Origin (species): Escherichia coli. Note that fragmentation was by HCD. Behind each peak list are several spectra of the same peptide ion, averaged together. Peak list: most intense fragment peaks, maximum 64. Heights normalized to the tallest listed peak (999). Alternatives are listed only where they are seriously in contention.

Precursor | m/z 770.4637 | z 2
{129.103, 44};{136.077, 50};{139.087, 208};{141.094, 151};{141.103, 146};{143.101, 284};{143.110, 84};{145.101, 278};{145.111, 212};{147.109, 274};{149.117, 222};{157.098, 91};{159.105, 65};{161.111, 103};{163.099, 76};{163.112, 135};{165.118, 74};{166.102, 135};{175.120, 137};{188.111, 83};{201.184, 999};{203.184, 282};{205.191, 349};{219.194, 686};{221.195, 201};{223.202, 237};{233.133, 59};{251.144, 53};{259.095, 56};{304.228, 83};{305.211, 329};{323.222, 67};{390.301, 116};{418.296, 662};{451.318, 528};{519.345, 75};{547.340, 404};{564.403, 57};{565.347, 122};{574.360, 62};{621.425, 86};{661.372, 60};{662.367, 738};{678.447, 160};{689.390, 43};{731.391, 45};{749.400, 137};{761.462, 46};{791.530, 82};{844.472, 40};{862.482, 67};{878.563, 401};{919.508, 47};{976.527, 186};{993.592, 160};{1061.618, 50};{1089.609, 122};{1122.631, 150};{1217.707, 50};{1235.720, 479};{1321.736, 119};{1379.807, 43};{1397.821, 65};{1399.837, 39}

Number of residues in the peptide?
It contains 9 residues.

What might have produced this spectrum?
(itraq8)-LEN(deam)SLGGIK(itraq8)
Confidence: 99%

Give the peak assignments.
- tag ion, 305.211
- a1, 390.301
- b1, 418.296
- y1, 451.318
- a2, 519.345
- b2, 547.340
- y2, 564.403
- y3, 621.425
- b3, 662.367
- y4, 678.447
- b4-H2O, 731.391
- b4, 749.400
- precursor-H2O++, 761.462
- y5, 791.530
- b5-H2O, 844.472
- b5, 862.482
- y6, 878.563
- b6, 919.508
- b7, 976.527
- y7, 993.592
- a8, 1061.618
- b8, 1089.609
- y8, 1122.631

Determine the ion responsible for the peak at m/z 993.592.
The peak at m/z 993.592 belongs to y7, i.e. the last 7 residues (NSLGGIK), charge 1+.

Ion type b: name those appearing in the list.
b1, b2, b3, b4, b5, b6, b7 and b8.

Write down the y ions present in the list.
y1, y2, y3, y4, y5, y6, y7 and y8.